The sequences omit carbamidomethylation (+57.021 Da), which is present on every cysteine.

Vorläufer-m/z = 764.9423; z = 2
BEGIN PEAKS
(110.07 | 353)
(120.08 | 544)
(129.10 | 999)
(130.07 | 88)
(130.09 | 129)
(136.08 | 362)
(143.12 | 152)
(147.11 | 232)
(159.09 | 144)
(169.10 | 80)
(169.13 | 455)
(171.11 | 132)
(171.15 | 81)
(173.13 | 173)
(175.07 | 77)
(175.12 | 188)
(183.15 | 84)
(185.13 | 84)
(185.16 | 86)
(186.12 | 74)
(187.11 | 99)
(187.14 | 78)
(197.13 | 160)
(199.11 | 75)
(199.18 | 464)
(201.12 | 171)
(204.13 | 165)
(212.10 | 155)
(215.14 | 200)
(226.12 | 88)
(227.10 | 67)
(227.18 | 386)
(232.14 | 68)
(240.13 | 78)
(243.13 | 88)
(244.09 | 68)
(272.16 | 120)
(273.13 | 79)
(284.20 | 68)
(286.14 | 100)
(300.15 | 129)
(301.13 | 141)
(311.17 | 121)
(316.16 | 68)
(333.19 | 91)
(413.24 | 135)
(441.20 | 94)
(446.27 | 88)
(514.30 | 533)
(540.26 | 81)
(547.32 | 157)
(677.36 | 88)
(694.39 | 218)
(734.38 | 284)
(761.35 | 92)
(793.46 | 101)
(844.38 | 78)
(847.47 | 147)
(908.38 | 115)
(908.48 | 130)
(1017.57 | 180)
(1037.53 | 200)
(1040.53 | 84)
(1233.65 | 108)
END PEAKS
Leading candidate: LLADVGLIGYPNVGK
Conf.: 99%
Mass error: +2.6 ppm | Bond coverage: 9 of 14 | Protein: GTPase Obg (obg, L7VM06) | Taxon: Thermoclostridium stercorarium | Order taken from the database: A3-D4, G6-L7, P11-V13
Ions assigned: 129.10 -> y1-18, 130.09 -> y1-17, 136.08 -> Y immonium, 147.11 -> y1, 186.12 -> y2-18, 187.11 -> y2-17, 199.18 -> a2, 204.13 -> y2, 227.18 -> b2, 284.20 -> internal GLI, 286.14 -> internal ADV, 300.15 -> internal LAD, 311.17 -> internal PNV, 413.24 -> b4, 514.30 -> y5, 677.36 -> y6, 734.38 -> y7, 847.47 -> y8, 1017.57 -> y10

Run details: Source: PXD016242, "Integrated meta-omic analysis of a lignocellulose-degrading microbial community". Conditions of this sample: organism: SEM1b microbial consortium (Ruminiclostridium thermocellum, Coprothermobacter proteolyticus, Methanothermobacter thermautotrophicus and others); material: cells from culture; medium: spruce cellulose medium; time: 23 h. The digestion used trypsin. Precursors were fragmented using HCD; instrument: Q Exactive.